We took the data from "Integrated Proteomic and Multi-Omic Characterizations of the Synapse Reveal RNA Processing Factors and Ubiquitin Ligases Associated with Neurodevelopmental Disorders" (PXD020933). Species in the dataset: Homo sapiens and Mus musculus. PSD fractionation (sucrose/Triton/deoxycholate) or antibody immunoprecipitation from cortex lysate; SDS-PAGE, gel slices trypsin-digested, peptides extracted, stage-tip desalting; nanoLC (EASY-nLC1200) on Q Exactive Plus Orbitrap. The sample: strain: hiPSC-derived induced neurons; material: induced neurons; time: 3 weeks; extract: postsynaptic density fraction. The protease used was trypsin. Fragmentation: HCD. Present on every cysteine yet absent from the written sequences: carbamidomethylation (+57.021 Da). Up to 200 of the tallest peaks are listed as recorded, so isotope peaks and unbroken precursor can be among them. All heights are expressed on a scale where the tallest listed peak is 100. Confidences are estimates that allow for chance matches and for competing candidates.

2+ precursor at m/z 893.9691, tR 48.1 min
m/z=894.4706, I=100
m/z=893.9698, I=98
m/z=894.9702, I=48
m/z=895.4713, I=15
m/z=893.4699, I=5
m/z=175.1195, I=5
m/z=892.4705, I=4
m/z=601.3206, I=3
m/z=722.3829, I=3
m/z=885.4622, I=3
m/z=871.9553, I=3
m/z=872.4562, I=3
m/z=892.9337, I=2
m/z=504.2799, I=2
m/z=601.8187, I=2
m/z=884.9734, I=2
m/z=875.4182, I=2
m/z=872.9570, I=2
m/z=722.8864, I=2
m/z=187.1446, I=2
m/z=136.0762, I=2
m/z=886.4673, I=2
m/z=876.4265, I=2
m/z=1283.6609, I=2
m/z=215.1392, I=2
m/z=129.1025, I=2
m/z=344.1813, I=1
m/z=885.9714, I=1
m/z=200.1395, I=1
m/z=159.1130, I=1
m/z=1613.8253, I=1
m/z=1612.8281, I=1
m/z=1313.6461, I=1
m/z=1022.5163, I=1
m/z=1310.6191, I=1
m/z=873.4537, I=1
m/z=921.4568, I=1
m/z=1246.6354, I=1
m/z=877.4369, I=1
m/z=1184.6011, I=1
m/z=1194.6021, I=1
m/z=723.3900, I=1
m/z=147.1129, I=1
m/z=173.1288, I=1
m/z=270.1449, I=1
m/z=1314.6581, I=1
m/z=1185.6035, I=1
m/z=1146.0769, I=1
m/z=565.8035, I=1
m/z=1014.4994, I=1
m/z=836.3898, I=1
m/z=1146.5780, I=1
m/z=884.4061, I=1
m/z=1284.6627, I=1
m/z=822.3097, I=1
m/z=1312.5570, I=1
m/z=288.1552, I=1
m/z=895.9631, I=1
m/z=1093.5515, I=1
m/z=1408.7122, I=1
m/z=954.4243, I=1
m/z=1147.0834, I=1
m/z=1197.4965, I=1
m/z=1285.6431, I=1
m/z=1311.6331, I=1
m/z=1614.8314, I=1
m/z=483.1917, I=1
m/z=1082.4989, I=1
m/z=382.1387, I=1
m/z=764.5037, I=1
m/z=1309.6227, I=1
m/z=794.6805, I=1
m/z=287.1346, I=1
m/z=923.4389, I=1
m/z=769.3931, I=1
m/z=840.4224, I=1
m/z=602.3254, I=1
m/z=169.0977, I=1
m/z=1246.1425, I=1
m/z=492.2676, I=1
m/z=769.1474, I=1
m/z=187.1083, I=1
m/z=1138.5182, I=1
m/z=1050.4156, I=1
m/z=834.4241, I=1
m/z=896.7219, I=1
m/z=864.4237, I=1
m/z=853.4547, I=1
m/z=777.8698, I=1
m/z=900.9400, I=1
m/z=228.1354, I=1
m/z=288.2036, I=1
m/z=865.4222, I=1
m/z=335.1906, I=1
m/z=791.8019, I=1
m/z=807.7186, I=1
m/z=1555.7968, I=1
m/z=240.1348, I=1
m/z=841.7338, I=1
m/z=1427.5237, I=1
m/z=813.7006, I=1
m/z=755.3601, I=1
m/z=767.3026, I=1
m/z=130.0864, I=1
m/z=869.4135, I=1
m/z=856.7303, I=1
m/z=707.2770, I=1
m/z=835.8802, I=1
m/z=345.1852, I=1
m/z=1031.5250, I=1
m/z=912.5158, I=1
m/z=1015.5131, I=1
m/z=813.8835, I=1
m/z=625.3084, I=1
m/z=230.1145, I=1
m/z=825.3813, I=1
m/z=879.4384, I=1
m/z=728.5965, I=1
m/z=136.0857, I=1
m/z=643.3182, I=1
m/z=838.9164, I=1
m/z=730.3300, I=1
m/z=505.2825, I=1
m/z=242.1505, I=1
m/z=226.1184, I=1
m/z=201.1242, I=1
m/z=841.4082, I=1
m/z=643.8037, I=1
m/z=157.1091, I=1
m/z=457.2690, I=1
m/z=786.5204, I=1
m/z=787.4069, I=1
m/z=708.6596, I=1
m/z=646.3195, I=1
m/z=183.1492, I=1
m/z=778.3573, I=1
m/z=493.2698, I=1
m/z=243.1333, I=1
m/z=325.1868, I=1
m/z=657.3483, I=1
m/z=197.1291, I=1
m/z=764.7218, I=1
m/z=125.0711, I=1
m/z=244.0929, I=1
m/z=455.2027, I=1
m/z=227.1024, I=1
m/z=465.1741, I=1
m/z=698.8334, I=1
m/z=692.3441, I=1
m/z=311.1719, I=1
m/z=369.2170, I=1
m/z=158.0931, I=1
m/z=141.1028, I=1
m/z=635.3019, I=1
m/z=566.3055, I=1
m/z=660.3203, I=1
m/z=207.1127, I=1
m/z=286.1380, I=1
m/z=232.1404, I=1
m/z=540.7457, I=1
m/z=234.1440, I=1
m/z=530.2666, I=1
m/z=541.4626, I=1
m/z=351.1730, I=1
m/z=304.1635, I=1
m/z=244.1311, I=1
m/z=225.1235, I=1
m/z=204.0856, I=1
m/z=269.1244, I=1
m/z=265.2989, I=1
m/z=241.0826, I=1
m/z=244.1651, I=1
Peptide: TIEIEGLRGANESLER - near certain, 99%
Formula: C74H127N23O28; Calculated monoisotopic mass: 1785.9221 Da; Matched intensity: 82%; Backbone bonds with an ion: 9 of 15; Neutral mass: 1785.924 Da; Order not shown by the fragments: T1-I2, G6-L7, G9-E12, S13-L14
Peak labels:
y1-H2O: 157.1091
y1-NH3: 158.0931
internal-SL-CO: 173.1288
y1: 175.1195
a2: 187.1446
b2-H2O: 197.1291
internal-SL: 201.1242
b2: 215.1392
internal-IE-H2O: 225.1235
internal-IE: 243.1333
internal-NE: 244.0929
y2-NH3: 287.1346
y2: 304.1635
b3: 344.1813
b3 iso1: 345.1852
b4: 457.2690
y4: 504.2799
y4 iso1: 505.2825
y11++: 601.3206
y11++ iso1: 601.8187
y11++ iso2: 602.3254
y13++: 722.3829
y13++ iso1: 722.8864
y13++ iso2: 723.3900
y6-NH3: 730.3300
y8: 875.4182
y8 iso1: 876.4265
y8 iso2: 877.4369
prec-H2O++: 884.9734
prec-NH3++: 885.4622
prec-NH3++ iso1: 885.9714
prec-NH3++ iso2: 886.4673
prec++: 893.9698
prec++ iso1: 894.4706
prec++ iso2: 894.9702
prec++ iso3: 895.4713
b8: 912.5158
y9-NH3: 1014.4994
y9: 1031.5250
y11-NH3: 1184.6011
y11-NH3 iso1: 1185.6035
b12: 1283.6609
b12 iso1: 1284.6627
y12-NH3: 1313.6461
y12-NH3 iso1: 1314.6581
y14-NH3: 1555.7968
b15: 1612.8281
b15 iso1: 1613.8253
b15 iso2: 1614.8314